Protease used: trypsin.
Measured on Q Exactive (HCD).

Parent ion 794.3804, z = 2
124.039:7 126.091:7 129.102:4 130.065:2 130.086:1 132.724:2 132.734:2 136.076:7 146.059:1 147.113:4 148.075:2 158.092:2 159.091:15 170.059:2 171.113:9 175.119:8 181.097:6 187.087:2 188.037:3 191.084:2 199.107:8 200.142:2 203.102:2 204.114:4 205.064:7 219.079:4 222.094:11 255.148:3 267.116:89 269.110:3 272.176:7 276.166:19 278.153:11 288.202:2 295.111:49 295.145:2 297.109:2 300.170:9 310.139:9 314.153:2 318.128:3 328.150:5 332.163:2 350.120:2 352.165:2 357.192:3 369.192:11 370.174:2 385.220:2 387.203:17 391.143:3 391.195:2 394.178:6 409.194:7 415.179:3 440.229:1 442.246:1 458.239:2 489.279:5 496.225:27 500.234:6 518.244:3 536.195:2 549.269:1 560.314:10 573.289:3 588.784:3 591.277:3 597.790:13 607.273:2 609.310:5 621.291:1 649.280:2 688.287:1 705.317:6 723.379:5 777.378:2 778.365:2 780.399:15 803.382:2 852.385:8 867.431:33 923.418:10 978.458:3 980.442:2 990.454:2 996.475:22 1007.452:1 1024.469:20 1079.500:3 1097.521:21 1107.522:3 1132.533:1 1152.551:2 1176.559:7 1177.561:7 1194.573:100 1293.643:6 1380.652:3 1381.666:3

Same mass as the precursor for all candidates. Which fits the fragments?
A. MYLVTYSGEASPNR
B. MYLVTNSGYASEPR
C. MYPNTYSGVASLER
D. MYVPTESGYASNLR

Select D (MYVPTESGYASNLR). b and y ions matched in the spectrum: 5 for A, 5 for B, 3 for C and 15 for D.

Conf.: 0.99
Interpreted peaks: 136.076 (imm(Y)), 158.092 (y1-NH3), 171.113 (int. PT-CO), 175.119 (y1), 181.097 (int. PT-H2O), 199.107 (int. PT), 267.116 (a2), 288.202 (y2), 295.111 (b2), 310.139 (int. PTE-H2O), 318.128 (int. TES), 328.150 (int. PTE), 385.220 (y3-NH3), 394.178 (b3), 415.179 (int. PTES), 489.279 (y4), 549.269 (y10^2), 560.314 (y5), 588.784 (y11-H2O^2), 597.790 (y11^2), 723.379 (y6), 780.399 (y7), 867.431 (y8), 978.458 (y9-H2O), 996.475 (y9), 1097.521 (y10), 1176.559 (y11-H2O), 1177.561 (y11-H2O 13C), 1194.573 (y11), 1293.643 (y12)